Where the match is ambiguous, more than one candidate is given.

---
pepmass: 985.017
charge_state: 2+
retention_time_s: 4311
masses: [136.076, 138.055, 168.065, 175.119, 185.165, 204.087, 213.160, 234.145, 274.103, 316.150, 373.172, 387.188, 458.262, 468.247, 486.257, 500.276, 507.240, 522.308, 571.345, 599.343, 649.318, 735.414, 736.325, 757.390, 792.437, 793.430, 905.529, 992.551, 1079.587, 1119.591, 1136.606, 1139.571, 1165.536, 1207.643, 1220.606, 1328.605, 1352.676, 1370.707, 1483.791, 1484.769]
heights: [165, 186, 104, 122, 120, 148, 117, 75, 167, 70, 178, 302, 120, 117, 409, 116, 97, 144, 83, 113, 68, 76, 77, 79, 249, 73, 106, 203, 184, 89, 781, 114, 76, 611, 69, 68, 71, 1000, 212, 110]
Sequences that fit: {"VLSDAIYAGSSLGNVSFLR": 0.90}
Mods: none
Formula: C88H141N23O28
Monoisotopic mass: 1968.0316 Da
Explained intensity: 75%
Bonds covered: 12 of 18
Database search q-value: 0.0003
Protein match: Ubiquinone biosynthesis monooxygenase COQ6, mitochondrial (coq6, A0A9P0D5J3)
Organism: Psylliodes chrysocephalus
Order taken from the database: V1-L2, S3-A5, N14-V15, S16-L18
Fragment assignments: [(175.119, "y1"), (522.308, "y4"), (735.414, "y6"), (792.437, "y7"), (905.529, "y8"), (992.551, "y9"), (1079.587, "y10"), (1136.606, "y11"), (1207.643, "y12"), (1370.707, "y13"), (1483.791, "y14"), (213.160, "b2"), (486.257, "b5"), (599.343, "b6"), (468.247, "b5-H2O"), (185.165, "a2"), (458.262, "a5"), (571.345, "a6"), (274.103, "int SDA"), (316.150, "int LSD"), (387.188, "int LSDA"), (136.076, "immonium Y")]

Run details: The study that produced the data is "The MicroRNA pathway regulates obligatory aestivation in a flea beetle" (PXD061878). Organism: Psylliodes chrysocephalus. The sample: material: whole body, adult females (pool of 4). Proteolytic enzyme: trypsin. Instrument and fragmentation method: Q Exactive, HCD.